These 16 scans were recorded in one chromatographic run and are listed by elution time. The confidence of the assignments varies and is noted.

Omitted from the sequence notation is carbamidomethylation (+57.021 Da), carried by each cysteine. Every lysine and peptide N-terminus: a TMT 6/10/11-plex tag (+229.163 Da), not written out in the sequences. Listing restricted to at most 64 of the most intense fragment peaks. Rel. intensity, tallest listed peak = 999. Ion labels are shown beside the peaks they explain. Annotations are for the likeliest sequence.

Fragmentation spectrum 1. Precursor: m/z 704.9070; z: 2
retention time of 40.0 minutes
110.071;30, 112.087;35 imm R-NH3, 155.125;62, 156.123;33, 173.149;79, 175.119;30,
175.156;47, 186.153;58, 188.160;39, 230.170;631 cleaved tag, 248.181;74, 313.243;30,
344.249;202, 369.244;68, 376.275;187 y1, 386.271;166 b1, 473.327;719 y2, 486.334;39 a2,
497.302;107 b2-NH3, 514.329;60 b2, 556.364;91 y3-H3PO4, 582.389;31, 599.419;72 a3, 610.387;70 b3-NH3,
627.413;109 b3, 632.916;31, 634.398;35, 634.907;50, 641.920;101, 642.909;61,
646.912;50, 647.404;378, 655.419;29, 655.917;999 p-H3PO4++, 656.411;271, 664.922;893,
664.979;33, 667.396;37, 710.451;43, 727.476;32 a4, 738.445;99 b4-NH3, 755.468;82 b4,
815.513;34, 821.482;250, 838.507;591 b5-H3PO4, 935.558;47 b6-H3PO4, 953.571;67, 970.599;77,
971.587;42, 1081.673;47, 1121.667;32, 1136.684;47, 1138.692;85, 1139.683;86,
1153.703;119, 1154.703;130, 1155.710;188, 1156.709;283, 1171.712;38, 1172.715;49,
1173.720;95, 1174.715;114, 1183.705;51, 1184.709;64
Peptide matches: {"RQLQT(ph)PK": "high, 99%"}

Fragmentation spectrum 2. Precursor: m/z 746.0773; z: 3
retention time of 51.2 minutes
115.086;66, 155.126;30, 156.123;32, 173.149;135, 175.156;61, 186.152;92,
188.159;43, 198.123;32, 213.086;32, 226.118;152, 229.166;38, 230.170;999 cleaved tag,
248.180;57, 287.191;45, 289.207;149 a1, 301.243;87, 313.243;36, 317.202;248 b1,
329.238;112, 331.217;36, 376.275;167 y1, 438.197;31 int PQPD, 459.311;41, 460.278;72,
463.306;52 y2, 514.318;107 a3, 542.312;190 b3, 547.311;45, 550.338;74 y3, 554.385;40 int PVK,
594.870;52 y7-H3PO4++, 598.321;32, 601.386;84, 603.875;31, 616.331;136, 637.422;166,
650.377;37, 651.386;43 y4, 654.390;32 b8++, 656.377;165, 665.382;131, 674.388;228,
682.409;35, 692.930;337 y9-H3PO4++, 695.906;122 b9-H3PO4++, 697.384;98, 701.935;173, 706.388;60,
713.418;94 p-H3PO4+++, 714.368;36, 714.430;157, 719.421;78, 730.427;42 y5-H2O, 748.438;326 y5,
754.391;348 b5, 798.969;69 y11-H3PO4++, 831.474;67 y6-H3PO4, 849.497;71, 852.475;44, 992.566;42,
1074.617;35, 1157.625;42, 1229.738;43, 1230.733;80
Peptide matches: {"SPQPDPVKT(ph)PTSSK": "high, 99%"}

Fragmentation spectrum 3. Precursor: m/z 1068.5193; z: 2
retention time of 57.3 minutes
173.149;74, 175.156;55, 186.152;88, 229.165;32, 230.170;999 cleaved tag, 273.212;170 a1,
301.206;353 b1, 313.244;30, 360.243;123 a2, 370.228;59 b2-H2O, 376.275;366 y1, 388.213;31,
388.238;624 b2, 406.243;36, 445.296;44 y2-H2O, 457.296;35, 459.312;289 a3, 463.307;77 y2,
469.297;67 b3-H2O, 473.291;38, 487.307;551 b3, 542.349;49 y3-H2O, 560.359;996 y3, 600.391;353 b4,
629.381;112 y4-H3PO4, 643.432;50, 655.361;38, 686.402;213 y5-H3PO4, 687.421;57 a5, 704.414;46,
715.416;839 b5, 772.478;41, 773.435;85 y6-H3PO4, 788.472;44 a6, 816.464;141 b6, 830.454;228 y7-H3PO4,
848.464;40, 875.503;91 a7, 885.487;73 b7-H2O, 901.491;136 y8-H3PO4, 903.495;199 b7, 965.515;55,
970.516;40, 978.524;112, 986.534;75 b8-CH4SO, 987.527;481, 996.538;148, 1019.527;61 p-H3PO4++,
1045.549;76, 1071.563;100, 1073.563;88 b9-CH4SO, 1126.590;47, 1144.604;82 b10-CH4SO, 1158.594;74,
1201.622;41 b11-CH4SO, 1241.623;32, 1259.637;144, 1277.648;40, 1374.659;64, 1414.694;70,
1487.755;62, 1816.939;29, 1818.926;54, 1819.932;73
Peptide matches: {"ASVLDTSM(ox)SAGSGS(ph)PSK": "medium, 80%", "ASVLDTSM(ox)SAGS(ph)GSPSK": "very low, 15%"}

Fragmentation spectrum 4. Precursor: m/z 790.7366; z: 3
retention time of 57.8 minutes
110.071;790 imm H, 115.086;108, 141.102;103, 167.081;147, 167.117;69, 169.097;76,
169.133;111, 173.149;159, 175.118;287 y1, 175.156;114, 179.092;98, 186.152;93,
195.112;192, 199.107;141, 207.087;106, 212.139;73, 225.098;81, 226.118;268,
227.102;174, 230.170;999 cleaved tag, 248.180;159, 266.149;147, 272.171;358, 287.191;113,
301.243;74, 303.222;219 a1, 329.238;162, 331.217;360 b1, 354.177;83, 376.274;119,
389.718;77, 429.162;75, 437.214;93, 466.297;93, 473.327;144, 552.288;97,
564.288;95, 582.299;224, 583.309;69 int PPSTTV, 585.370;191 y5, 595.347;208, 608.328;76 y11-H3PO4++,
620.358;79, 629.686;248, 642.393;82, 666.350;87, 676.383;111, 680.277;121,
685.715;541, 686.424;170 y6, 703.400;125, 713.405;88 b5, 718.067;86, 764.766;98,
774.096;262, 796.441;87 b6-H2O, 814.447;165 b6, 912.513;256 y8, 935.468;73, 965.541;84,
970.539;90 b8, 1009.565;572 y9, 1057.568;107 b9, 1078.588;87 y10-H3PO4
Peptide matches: {"TPPSTTVGSHS(ph)PPETPVLTR": "high, 99%"}

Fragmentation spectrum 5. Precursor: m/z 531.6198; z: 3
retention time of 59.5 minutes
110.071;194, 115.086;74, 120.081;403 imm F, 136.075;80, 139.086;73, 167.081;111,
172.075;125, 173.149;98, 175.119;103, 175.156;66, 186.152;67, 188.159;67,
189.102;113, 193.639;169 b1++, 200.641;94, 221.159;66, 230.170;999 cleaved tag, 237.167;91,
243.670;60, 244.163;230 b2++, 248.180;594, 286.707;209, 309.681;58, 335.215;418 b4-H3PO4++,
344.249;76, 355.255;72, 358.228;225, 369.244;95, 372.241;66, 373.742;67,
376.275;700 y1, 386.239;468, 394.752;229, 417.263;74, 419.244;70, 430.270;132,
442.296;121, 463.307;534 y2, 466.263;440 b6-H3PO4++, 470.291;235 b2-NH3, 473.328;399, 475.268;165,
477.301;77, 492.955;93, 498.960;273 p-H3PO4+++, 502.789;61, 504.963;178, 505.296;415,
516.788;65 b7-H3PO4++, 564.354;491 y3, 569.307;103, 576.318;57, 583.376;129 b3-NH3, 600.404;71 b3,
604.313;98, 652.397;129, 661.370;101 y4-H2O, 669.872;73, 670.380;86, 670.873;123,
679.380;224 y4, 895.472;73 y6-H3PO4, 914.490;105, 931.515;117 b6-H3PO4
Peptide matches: {"RTLS(ph)FDTSK": "high, 99%"}

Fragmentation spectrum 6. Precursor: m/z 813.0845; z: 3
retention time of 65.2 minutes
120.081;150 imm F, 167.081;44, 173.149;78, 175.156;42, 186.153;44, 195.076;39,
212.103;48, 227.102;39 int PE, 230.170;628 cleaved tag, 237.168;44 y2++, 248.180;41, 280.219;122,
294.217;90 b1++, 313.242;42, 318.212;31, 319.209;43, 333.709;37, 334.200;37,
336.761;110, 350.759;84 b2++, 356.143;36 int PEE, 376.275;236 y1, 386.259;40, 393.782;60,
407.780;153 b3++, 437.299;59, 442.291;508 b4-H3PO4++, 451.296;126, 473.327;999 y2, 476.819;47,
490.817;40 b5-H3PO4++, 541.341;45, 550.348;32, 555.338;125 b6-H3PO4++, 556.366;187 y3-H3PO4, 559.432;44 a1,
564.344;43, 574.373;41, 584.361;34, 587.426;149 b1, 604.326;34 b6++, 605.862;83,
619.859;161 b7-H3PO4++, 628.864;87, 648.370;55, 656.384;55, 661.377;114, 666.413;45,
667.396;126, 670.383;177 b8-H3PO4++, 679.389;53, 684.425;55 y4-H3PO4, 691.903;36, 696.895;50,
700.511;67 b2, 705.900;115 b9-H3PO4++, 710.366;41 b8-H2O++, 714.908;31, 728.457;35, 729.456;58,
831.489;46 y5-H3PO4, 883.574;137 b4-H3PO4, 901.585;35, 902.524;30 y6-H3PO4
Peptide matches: {"KLNS(ph)PEETAFQT(ph)PK": "fairly high, 95%"}

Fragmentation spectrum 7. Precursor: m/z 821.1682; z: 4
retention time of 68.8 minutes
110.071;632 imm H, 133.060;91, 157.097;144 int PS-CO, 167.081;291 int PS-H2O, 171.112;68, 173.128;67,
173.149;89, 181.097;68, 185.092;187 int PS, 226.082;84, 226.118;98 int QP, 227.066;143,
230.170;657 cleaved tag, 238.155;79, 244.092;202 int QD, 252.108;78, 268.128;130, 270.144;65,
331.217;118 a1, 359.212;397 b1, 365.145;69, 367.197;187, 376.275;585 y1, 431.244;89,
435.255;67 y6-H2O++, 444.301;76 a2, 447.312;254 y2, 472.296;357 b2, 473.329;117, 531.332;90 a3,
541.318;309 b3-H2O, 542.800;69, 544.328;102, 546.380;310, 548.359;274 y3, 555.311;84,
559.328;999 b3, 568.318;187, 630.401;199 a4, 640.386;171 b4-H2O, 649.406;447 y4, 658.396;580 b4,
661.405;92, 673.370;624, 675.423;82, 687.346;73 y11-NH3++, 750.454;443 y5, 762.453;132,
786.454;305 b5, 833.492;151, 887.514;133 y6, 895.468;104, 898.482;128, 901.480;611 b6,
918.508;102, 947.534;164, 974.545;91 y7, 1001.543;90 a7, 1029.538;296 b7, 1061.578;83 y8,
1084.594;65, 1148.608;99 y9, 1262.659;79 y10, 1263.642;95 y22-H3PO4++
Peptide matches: {"ELSVQDQPSLS(ph)PTSLQNSSSHTTTAK": "low, 55%", "ELSVQDQPS(ph)LSPTSLQNSSSHTTTAK": "very low, 15%", "ELSVQDQPSLSPTS(ph)LQNSSSHTTTAK": "very low, 10%", "ELSVQDQPSLSPT(ph)SLQNSSSHTTTAK": "very low, 5%"}

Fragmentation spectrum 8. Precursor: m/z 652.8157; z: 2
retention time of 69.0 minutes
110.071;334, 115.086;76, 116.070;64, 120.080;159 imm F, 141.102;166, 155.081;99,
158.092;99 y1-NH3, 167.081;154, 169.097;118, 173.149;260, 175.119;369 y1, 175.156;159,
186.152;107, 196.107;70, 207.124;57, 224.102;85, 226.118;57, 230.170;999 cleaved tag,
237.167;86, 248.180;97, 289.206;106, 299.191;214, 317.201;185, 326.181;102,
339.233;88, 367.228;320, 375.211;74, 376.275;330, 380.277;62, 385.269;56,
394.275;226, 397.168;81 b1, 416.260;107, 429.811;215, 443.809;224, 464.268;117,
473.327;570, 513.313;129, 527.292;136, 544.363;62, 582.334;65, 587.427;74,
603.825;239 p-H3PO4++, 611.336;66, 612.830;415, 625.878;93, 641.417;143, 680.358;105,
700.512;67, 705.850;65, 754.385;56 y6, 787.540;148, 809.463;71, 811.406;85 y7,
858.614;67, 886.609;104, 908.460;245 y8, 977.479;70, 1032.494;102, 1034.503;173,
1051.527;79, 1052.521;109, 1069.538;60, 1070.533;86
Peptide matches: {"S(ph)PGPFFSTR": "fairly high, 90%"}

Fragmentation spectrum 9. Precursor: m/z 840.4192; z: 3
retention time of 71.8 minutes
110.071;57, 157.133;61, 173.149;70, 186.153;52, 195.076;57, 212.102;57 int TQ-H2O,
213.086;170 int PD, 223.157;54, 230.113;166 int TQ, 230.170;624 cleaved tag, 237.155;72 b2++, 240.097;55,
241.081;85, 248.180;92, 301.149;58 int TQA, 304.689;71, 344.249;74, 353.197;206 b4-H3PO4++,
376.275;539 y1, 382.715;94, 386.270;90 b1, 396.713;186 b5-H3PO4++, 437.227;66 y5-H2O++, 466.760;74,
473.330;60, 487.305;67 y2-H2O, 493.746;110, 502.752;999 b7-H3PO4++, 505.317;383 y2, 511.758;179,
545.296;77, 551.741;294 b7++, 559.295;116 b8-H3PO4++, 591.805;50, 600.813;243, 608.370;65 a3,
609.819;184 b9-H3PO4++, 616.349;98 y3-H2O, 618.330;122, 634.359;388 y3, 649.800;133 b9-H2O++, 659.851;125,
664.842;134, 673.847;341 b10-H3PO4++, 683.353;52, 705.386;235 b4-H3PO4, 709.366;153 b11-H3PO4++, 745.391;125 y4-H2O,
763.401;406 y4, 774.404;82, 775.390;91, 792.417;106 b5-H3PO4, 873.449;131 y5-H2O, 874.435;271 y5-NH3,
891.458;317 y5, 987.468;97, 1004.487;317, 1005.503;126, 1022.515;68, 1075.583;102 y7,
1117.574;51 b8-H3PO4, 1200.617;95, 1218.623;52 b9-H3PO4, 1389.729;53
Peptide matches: {"RSYS(ph)SPDITQAIQEEEK": "fairly high, 85%", "RSYSS(ph)PDITQAIQEEEK": "very low, 10%", "RS(ph)YSSPDITQAIQEEEK": "very low, 5%"}

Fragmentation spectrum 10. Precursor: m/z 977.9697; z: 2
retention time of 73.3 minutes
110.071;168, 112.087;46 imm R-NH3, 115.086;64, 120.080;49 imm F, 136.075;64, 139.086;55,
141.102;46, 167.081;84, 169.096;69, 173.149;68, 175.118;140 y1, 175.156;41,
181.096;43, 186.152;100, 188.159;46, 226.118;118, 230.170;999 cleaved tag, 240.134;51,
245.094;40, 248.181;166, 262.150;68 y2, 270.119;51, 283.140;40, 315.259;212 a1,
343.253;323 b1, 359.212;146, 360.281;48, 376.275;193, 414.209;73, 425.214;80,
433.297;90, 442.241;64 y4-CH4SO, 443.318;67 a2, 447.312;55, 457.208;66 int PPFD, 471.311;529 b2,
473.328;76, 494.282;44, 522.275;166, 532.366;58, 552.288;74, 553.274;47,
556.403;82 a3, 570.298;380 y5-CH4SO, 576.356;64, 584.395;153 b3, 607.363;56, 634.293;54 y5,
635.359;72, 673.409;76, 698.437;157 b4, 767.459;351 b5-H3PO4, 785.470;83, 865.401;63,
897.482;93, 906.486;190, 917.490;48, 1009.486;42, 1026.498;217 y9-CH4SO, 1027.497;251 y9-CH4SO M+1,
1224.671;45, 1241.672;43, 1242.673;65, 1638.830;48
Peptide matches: {"LQINS(ph)PPFDQPM(ox)SR": "medium, 80%", "LQINSPPFDQPM(ox)S(ph)R": "very low, 20%"}

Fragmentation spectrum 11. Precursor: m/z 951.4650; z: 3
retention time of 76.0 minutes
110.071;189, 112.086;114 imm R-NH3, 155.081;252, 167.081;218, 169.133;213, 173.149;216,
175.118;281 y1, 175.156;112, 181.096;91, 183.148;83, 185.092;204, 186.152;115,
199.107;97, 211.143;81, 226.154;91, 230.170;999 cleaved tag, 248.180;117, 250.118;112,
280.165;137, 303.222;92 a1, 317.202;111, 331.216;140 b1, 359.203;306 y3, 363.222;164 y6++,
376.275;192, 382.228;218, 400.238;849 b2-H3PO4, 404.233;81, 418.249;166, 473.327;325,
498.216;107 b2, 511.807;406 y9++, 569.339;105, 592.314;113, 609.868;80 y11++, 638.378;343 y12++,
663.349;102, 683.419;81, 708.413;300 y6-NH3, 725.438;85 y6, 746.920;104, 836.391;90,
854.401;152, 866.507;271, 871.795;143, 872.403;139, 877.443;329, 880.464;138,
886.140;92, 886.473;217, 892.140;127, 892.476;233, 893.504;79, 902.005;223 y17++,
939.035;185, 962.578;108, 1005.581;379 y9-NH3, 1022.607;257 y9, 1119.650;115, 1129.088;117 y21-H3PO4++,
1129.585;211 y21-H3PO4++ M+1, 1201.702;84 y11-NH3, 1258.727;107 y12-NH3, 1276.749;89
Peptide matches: {"TS(ph)PCQS(ph)PTISEGPVPSLPIRPSR": "medium, 80%", "TS(ph)PCQSPT(ph)ISEGPVPSLPIRPSR": "very low, 5%"}

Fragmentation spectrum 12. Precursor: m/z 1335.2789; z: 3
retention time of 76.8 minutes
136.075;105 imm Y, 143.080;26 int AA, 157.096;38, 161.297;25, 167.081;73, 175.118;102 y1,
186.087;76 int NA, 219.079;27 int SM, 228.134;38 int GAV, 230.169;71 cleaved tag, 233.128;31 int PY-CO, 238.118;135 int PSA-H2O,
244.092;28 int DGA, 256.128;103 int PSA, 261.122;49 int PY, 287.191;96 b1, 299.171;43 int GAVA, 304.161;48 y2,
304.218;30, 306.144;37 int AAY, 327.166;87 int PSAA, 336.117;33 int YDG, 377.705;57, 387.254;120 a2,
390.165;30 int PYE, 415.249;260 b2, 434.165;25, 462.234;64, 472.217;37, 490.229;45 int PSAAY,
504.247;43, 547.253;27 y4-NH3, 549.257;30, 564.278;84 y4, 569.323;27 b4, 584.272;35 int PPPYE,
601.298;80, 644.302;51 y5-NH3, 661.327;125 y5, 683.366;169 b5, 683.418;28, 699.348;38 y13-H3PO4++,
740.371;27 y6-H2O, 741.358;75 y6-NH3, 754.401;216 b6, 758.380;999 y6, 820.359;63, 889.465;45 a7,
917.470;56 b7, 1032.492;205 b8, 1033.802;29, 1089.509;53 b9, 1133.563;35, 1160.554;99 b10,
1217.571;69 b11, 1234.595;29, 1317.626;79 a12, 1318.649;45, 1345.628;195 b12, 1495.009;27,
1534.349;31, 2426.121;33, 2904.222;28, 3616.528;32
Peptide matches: {"GQPGNAYDGAGQPSAAYLSMSQGAVANANST(ph)PPPYER": "very low, 35%", "GQPGNAYDGAGQPSAAYLSMSQGAVANANS(ph)TPPPYER": "very low, 25%", "GQPGNAYDGAGQPSAAYLSMS(ph)QGAVANANSTPPPYER": "very low, 10%", "GQPGNAYDGAGQPSAAYLS(ph)MSQGAVANANSTPPPYER": "very low, 10%"}

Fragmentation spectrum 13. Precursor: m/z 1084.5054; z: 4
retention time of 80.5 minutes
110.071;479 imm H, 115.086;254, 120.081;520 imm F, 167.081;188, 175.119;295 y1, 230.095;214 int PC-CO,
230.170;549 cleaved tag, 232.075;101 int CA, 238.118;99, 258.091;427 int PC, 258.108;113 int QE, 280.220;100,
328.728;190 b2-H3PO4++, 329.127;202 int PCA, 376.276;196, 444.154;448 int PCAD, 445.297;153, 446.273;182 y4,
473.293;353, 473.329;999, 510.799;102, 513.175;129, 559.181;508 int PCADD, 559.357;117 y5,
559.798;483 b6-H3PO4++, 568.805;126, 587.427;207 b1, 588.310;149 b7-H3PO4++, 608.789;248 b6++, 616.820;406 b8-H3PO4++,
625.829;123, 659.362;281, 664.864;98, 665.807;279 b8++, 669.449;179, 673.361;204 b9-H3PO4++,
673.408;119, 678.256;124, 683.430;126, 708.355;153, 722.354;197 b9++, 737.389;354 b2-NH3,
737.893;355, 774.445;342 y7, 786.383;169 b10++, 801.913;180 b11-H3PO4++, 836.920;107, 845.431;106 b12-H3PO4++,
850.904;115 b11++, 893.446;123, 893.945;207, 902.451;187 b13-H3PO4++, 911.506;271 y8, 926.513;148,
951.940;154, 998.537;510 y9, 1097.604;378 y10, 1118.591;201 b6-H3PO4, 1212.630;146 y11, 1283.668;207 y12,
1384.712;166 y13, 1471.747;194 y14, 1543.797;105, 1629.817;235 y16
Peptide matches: {"KS(ph)MSEDGGLQESNPCADDFVSASTADVSHTNLGTIR": "fairly high, 85%", "KSMS(ph)EDGGLQESNPCADDFVSASTADVSHTNLGTIR": "very low, 10%"}

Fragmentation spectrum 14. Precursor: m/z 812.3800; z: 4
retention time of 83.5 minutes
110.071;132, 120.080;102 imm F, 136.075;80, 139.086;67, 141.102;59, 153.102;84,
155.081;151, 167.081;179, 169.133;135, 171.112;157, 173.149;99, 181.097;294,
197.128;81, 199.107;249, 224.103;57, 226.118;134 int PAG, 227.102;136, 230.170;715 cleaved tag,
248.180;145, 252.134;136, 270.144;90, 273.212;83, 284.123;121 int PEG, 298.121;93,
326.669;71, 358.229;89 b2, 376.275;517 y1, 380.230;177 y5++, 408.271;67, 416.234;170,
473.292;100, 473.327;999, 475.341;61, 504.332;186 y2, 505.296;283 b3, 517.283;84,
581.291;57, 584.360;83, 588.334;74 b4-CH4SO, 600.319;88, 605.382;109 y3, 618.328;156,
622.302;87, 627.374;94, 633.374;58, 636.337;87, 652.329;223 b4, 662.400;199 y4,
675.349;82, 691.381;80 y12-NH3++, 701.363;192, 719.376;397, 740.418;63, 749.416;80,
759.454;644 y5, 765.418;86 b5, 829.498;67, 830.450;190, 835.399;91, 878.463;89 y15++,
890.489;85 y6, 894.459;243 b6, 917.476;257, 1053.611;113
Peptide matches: {"GAFM(ox)LEPEGM(ox)S(ph)PMEPAGVSPMPGTQK": "low, 40%", "GAFM(ox)LEPEGM(ox)SPMEPAGVS(ph)PMPGTQK": "very low, 25%", "GAFM(ox)LEPEGMS(ph)PM(ox)EPAGVSPMPGTQK": "very low, 20%"}

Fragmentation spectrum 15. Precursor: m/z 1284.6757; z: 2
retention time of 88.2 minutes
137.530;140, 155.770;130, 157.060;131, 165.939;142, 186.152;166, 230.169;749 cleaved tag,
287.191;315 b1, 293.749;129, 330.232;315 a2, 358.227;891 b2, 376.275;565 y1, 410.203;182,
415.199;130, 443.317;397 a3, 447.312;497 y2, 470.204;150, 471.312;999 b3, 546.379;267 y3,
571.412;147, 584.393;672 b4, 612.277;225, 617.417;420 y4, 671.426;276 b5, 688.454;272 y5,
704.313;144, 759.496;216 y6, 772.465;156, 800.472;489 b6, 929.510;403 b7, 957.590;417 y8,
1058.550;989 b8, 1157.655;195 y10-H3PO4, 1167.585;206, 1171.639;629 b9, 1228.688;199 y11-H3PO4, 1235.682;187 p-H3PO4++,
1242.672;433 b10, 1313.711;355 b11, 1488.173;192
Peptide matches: {"GAILSEEELAAMS(ph)PTAAAVAK": "high, 99%"}

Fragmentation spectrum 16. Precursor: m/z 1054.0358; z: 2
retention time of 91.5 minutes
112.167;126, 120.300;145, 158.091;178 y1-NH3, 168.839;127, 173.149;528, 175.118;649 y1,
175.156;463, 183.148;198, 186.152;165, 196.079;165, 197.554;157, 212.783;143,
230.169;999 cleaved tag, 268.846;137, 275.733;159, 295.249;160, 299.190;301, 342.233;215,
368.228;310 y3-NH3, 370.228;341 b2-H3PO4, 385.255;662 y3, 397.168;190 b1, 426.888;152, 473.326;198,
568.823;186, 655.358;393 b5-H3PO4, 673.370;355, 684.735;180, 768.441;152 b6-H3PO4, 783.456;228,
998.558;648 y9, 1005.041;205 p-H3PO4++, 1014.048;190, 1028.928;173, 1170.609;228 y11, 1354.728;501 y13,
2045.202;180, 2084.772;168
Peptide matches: {"S(ph)ALGDLAGDNSLGLEPLR": "fairly high, 90%"}

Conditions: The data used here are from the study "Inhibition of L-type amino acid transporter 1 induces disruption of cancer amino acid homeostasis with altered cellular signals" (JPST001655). Derived from Homo sapiens. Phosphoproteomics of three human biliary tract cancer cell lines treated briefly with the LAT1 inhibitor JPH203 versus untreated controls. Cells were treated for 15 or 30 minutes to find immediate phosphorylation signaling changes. Sample details: material: biliary tract cancer cells; strain: KKU-100; time: 15 min; extract: Fe(III)-IMAC phosphopeptide enrichment. The enzyme used for digestion was trypsin. Instrument of acquisition: Q Exactive.